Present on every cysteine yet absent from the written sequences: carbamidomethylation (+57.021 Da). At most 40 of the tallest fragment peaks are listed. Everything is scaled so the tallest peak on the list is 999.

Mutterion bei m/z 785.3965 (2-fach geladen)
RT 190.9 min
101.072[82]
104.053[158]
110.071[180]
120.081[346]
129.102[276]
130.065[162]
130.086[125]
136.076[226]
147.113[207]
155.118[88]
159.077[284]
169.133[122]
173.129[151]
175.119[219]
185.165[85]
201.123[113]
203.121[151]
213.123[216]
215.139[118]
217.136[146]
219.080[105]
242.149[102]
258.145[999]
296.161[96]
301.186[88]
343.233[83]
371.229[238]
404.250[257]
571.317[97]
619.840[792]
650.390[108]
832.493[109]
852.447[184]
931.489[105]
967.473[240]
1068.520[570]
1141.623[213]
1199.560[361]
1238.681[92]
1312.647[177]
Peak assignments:
| m/z | ion |
|---|---|
| 258.145 | b3+ |
| 1068.520 | y10+ |
| 1199.560 | y11+ |
| 120.081 | F immonium |
| 159.077 | b2+ |
| 129.102 | y1-H2O+ |
| 404.250 | y4+ |
| 967.473 | y9+ |
| 371.229 | b4+ |
| 147.113 | y1+ |
| 852.447 | y8+ |
| 1312.647 | y12+ |
| 104.053 | M immonium |
| 130.086 | y1-NH3+ |
| 650.390 | y6+ |
| 343.233 | a4+ |
Putative IDs:
- TGVLMTDSDFVSAVK, probability 99%
Calculated monoisotopic mass: 1568.7756 Da
Mass error: +1.8 ppm
Share of listed intensity explained: 54%
Bonds covered: 9 of 14
Protein match: A-kinase anchor protein 4 (AKAP4, Q5JQC9)
Position in protein: 394-408
Organism: Homo sapiens
Order not shown by the fragments: T1-G2, S8-D9, F10-V11, S12-V14

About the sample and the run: The sample material stems from Homo sapiens. Sample details: material: ejaculated spermatozoa. Fragmentation method: HCD.